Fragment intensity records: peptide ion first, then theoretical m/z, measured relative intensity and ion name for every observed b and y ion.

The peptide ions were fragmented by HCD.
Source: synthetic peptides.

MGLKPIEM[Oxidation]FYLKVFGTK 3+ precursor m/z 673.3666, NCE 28
147.11 20 y1
189.07 12 b2
248.16 4 y2
302.15 7 b3
305.18 4 y3
396.75 4 y7++
430.25 4 b4
452.25 12 y4
458.74 15 b8++
478.28 8 y8++
532.27 3 b9++
551.32 13 y5
625.34 6 y10++
640.39 6 b6
679.41 21 y6
689.86 8 y11++
746.40 4 y12++
769.43 11 b7
792.50 18 y7
794.93 100 y13++
858.97 18 y14++
915.52 5 y15++
936.49 8 b16++
944.03 20 y16++
955.56 15 y8
1063.53 11 b9
1102.63 9 y9
1339.68 5 b11

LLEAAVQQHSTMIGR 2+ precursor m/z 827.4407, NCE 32
227.18 66 b2
232.14 41 y2
356.22 33 b3
498.29 55 b5
578.80 43 y10++
597.36 30 b6
614.32 42 y11++
649.84 41 y12++
664.34 43 y6
714.36 39 y13++
801.40 81 y7
929.46 76 y8
1057.52 100 y9
1156.59 79 y10
1227.63 45 y11

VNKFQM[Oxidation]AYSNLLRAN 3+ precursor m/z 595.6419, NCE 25
133.06 10 y1
204.10 5 y2
214.12 17 b2
293.69 3 y5++
309.17 1 b5++
360.20 25 y3
382.69 16 b6++
394.22 8 y7++
418.21 29 b7++
473.28 93 y4
475.76 8 y8++
489.28 4 b4
499.74 15 b8++
511.27 3 y9++
543.26 12 b9++
584.79 6 y10++
586.37 34 y5
600.28 14 b10++
617.34 9 b5
648.82 5 y11++
656.82 21 b11++
700.41 48 y6
713.36 3 b12++
722.36 3 y12++
764.38 7 b6
786.40 26 y13++
787.44 100 y7
791.41 8 b13++
826.93 10 b14++
835.41 34 b7
843.43 36 y14++
950.51 22 y8
998.48 8 b8
1021.54 9 y9
1085.51 3 b9
1168.58 1 y10
1199.55 4 b10

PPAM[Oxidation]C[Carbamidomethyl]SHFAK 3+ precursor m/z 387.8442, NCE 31
147.11 100 y1
195.11 6 b2
218.15 61 y2
251.64 9 y4++
266.15 9 b3
365.22 60 y3
399.16 49 b7++
413.19 9 b4
448.69 21 y7++
472.69 11 b8++
484.21 26 y8++
502.28 33 y4
508.21 6 b9++
532.74 98 y9++
589.31 30 y5
660.25 10 b6
749.34 55 y6
797.31 25 b7
896.38 28 y7
967.41 37 y8

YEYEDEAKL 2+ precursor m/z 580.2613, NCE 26
132.10 3 y1
260.20 10 y2
293.11 70 b2
331.23 8 y3
434.21 6 y7++
456.18 5 b3
460.28 5 y4
498.73 1 y8++
514.71 1 b8++
575.30 14 y5
585.22 2 b4
700.25 2 b5
704.35 18 y6
829.29 2 b6
867.41 100 y7
900.33 3 b7
996.45 19 y8
1028.42 1 b8

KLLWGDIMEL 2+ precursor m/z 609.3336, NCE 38
132.10 100 y1
261.14 6 y2
355.27 28 b3
541.35 8 b4
598.37 10 b5
713.40 80 b6
826.48 76 b7
957.52 31 b8
1086.57 6 b9

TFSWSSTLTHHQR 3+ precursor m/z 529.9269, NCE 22
249.12 18 b2
336.16 3 b3
446.74 1 y7++
490.26 3 y8++
533.77 13 y9++
577.30 1 y4
626.81 13 y10++
670.33 100 y11++
678.34 1 y5
743.86 3 y12++
791.43 1 y6
892.47 1 y7

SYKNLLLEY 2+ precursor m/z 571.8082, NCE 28
182.08 100 y1
251.10 7 b2
303.67 1 b5++
311.12 24 y2
360.21 14 b6++
379.20 3 b3
416.75 7 b7++
424.21 12 y3
481.27 5 b8++
493.24 7 b4
537.29 3 y4
606.32 36 b5
719.41 94 b6
832.49 81 b7
892.51 26 y7
961.54 47 b8
1055.58 2 y8

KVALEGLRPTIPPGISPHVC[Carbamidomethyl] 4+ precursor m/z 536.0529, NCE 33
179.05 18 y1
228.17 6 b2
256.62 1 y4++
278.12 11 y2
299.21 3 b3
300.13 4 y5++
356.68 1 y6++
412.29 3 b4
415.18 17 y3
433.71 18 y8++
434.27 2 b8++
458.28 1 b13+++
477.29 1 b14+++
482.24 57 y9++
512.23 23 y4
533.32 46 b10++
541.33 3 b5
543.99 1 b16+++
589.31 4 y11++
589.87 100 b11++
598.36 1 b6
599.26 16 y5
638.39 6 b12++
686.92 1 b13++
712.34 3 y6
715.43 16 b14++
769.37 13 y7
771.97 1 b15++
815.49 1 b16++
866.42 27 y8
963.47 1 y9
1065.64 3 b10
1178.73 2 b11

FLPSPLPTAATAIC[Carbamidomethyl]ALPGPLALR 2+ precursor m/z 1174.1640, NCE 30
175.12 9 y1
261.16 22 b2
358.21 3 b3
445.24 2 b4
542.30 4 b5
626.37 11 y12++
655.38 9 b6
723.45 100 y7
836.54 18 y8
846.98 22 y17++
907.57 12 y9
952.05 15 y19++
995.56 7 b10
995.56 7 y20++
1044.09 62 y21++
1067.60 47 y10
1100.63 3 y22++
1180.69 29 y11
1251.72 25 y12
1352.77 33 y13
1423.81 26 y14
1494.85 13 y15
1595.89 3 y16
1692.95 60 y17
1903.08 9 y19

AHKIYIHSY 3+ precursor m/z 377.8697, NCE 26
182.08 96 y1
209.10 91 b2
225.64 3 b4++
269.11 75 y2
307.18 4 b5++
337.20 25 b3
341.66 10 y5++
406.17 32 y3
432.25 100 b7++
450.28 15 b4
462.25 32 y7++
475.76 51 b8++
519.26 30 y4
530.78 90 y8++
613.35 6 b5
682.32 29 y5
795.40 17 y6

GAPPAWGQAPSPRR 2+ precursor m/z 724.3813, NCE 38
129.07 3 b2
175.12 42 y1
226.12 8 b3
323.17 5 b4
394.21 5 b5
428.27 4 y3
527.78 9 y9++
563.30 7 y10++
580.29 4 b6
611.83 40 y11++
637.31 6 b7
660.35 100 y12++
683.39 6 y6
695.87 3 y13++
811.45 4 y7
836.40 3 b9
868.47 14 y8
1020.49 2 b11
1054.55 10 y9
1125.59 8 y10
1222.64 22 y11
1273.64 4 b13

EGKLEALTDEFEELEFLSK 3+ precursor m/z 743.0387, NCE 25
147.11 19 y1
234.14 75 y2
315.17 5 b3
347.23 36 y3
371.21 3 b7++
421.73 8 b8++
428.25 7 b4
433.24 3 y7++
479.25 13 b9++
494.30 59 y4
497.76 6 y8++
543.77 38 b10++
557.29 20 b5
571.29 26 y9++
617.30 12 b11++
623.34 81 y5
628.33 21 b6
681.82 19 b12++
736.42 74 y6
741.41 41 b7
746.35 27 b13++
802.89 7 b14++
842.46 29 b8
865.47 100 y7
940.94 8 b16++
957.49 22 b9
994.51 99 y8
1086.53 53 b10
1141.58 52 y9
1233.60 12 b11
1270.62 10 y10
1362.64 6 b12
1385.65 10 y11
1486.69 4 y12
1491.68 4 b13